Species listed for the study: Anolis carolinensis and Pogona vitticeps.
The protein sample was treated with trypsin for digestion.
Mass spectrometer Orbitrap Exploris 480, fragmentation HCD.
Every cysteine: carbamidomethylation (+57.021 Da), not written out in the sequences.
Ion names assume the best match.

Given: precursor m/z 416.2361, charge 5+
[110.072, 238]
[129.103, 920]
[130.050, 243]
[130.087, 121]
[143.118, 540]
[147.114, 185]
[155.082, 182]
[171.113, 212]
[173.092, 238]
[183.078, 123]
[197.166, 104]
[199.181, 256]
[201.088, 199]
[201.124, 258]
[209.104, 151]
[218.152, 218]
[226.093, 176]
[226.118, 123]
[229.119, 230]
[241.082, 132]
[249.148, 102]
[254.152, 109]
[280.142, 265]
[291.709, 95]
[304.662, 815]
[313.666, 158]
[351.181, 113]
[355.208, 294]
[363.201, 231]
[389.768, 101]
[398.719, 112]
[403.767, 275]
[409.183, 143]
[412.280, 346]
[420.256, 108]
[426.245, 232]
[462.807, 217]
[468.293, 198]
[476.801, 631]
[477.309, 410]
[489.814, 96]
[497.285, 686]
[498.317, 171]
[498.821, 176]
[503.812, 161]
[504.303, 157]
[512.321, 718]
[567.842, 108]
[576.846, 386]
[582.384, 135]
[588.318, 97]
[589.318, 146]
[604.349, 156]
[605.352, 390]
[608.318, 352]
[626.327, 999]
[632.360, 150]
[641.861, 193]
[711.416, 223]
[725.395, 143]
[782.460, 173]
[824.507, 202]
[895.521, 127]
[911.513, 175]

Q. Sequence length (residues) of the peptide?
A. 19 residues long.

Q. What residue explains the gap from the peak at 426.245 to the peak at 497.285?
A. It works out to 71.040, which fits alanine (A) (residue mass 71.037).

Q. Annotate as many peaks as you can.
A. 110.072 H immonium; 129.103 y1-H2O; 130.087 y1-NH3; 143.118 internal-AV-CO; 147.114 y1; 171.113 internal-AV; 173.092 internal-EA-CO; 183.078 internal-EA-H2O; 201.088 internal-EA; 201.124 y2-NH3; 209.104 internal-AH; 218.152 y2; 229.119 internal-VE; 249.148 y5++; 280.142 internal-AAH; 291.709 b5++; 304.662 y6-H2O++; 313.666 y6++; 351.181 internal-AAHA; 355.208 y3; 363.201 y7++; 398.719 y8++; 403.767 b7-NH3++; 409.183 internal-EAAH; 412.280 b7++; 426.245 y4; 468.293 b8-NH3++; 476.801 b8++; 497.285 y5; 503.812 b9-NH3++; 512.321 b9++; 567.842 b10-H2O++; 576.846 b10++; 608.318 y6-H2O; 626.327 y6; 632.360 b11-H2O++; 725.395 y7

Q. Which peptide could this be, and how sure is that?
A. KLAIRLQEAEEAVEAAHAK
Estimated probability: 99%
Close rivals: -